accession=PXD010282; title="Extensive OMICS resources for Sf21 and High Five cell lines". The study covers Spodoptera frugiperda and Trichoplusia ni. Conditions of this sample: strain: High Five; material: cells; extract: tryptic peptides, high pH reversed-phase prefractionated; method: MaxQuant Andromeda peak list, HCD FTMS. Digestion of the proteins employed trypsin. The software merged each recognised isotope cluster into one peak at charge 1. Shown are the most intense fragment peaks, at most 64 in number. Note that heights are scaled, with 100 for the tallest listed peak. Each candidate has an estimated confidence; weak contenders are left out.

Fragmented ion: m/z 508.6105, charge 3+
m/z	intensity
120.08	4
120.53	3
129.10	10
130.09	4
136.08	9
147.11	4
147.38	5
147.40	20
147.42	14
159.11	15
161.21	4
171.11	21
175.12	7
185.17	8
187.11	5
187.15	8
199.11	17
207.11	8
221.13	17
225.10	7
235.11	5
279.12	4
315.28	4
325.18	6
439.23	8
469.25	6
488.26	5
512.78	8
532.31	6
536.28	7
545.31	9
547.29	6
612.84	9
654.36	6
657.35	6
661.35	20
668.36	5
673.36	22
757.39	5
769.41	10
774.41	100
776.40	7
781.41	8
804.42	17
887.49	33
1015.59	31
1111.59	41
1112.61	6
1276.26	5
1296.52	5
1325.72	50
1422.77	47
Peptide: TPTISHITQEQIR (confidence 99%)
Mods: none
Formula: C65H110N20O22
Intensity explained: 58%
Ions assigned: 171.11 = a2, 175.12 = y1, 199.11 = b2, 225.10 = SH internal, 439.23 = TISH internal, 512.78 = y8++, 536.28 = PTISH internal, 545.31 = y4, 547.29 = y9-H2O++, 612.84 = y10++, 654.36 = y11-H2O++, 673.36 = y5, 757.39 = y6-NH3, 774.41 = y6, 887.49 = y7, 1111.59 = y9, 1325.72 = y11, 1422.77 = y12